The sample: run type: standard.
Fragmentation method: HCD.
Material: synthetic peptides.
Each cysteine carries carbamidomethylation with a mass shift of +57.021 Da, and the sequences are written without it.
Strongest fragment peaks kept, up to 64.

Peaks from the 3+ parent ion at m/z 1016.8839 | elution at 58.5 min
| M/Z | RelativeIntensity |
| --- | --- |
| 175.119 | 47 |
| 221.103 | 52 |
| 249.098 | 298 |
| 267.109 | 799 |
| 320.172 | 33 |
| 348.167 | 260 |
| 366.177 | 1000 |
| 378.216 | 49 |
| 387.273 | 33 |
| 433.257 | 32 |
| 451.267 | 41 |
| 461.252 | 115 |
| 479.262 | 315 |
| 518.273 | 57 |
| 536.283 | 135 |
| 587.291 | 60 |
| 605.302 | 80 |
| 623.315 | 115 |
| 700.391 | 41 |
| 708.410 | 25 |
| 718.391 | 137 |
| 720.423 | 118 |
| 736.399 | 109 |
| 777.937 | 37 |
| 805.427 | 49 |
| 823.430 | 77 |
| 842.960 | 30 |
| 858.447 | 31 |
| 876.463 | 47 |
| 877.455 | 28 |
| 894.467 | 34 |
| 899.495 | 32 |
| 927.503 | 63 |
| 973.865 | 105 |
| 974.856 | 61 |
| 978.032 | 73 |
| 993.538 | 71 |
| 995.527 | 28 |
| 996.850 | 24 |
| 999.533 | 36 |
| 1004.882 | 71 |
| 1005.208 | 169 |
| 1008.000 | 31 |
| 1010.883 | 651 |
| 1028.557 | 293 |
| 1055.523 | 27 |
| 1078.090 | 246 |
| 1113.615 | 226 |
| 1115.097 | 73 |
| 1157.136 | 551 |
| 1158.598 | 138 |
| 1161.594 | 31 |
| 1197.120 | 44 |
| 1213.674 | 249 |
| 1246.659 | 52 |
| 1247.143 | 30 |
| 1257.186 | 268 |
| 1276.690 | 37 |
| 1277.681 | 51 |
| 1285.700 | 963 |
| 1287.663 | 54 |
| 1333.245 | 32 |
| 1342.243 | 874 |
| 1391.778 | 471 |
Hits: {"EHVLGSLSAVTTGLEDVQRVQELAEVLR": "99%"}
Chemical formula: C131H222N38O45; Precursor error: +1.6 ppm; Intensity explained: 87%
Identified fragments:
  366.177 b3
  1285.700 y24^2+
  1342.243 y25^2+
  267.109 b2
  1010.883 precursor-H2O^3+
  1157.136 y21^2+
  1391.778 y26^2+
  479.262 b4
  249.098 b2-H2O
  1028.557 y18^2+
  1257.186 y23^2+
  348.167 b3-H2O
  1213.674 y22^2+
  1078.090 y19^2+
  1113.615 y20^2+
  718.391 b7-H2O
  536.283 b5
  720.423 y12^2+
  623.315 b6
  461.252 b4-H2O
  736.399 b7
  973.865 y27^3+
  605.302 b6-H2O
  823.430 b8
  978.032 y17^2+
  993.538 b10
  927.503 y16^2+
  518.273 b5-H2O
  805.427 b8-H2O
  876.463 b9-H2O
  175.119 y1
  451.267 a4
  777.937 y13^2+
  1276.690 y24-H2O^2+
  894.467 b9
  387.273 y3
  1333.245 y25-H2O^2+
  708.410 a7